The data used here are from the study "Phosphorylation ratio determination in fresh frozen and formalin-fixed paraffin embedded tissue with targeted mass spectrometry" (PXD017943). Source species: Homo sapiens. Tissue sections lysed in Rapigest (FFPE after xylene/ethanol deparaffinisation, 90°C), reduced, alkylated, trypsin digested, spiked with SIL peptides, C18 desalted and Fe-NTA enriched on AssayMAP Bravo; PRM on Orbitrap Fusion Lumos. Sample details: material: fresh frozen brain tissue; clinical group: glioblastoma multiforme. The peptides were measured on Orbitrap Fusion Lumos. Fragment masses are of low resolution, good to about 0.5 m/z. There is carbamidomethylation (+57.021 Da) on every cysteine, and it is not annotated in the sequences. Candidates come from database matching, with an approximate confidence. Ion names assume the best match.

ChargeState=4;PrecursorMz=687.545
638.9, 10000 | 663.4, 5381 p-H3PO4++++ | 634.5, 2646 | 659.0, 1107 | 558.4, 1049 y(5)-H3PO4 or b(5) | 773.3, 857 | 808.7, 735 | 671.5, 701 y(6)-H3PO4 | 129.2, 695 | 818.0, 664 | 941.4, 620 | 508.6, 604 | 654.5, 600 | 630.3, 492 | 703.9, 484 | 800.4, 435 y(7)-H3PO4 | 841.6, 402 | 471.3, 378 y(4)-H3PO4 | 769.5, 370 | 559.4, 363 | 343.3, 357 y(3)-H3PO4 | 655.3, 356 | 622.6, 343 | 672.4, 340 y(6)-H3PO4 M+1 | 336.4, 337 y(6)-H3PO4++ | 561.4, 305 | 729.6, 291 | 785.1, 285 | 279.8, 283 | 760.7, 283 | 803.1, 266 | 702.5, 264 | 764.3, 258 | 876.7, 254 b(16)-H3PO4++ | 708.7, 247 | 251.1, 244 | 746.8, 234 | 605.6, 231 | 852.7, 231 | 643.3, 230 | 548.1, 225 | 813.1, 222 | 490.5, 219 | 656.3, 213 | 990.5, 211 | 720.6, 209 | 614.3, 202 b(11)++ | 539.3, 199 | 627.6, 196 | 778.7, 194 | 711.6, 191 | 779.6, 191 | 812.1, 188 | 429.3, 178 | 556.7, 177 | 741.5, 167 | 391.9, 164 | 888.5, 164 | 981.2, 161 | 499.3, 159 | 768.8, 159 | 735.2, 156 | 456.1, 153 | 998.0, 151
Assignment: KANDESNEHSDVIDS(ph)QELSKVS(ph)R (tentative); alternatively KANDESNEHS(ph)DVIDSQELSKVS(ph)R (speculative); alternatively KANDES(ph)NEHSDVIDSQELSKVS(ph)R (speculative); alternatively KANDESNEHSDVIDS(ph)QELS(ph)KVSR (speculative)
The site of the modification is ambiguous.
Organism: Homo sapiens
Neutral mass: 2746.151 Da